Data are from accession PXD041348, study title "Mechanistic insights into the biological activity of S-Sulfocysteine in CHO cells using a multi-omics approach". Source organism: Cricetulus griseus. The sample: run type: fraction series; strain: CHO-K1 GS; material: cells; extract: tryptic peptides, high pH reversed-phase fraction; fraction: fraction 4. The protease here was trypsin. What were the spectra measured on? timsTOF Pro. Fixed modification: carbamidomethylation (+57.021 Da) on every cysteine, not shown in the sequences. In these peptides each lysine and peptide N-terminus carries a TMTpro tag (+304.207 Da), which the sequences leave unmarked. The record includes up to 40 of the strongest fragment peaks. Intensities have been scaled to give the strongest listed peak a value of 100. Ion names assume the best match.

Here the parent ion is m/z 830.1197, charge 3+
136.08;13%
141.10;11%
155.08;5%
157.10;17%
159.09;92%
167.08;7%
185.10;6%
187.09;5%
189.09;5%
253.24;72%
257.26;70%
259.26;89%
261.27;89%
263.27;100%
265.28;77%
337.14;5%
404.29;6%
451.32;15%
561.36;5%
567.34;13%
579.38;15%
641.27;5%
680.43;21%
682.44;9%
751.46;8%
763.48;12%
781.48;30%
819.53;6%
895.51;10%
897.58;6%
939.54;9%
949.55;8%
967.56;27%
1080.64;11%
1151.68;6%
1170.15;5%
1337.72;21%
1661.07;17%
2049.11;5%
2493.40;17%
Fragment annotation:
159.09,imm. W
781.48,b4
967.56,b5
680.43,b3
579.38,y2
451.32,y1
136.08,imm. Y
567.34,b2
763.48,b4-H2O
1080.64,b6
895.51,y6
949.55,b5-H2O
751.46,y4
1151.68,b7
Interpretation: VYLTWLAPSEEGSATQK
Assignment confidence: confident, 99%
Modifications: only the fixed ones | Monoisotopic mass: 2487.3506 Da | Precursor error: -5.4 ppm | Precursor neutral mass: 2487.337 Da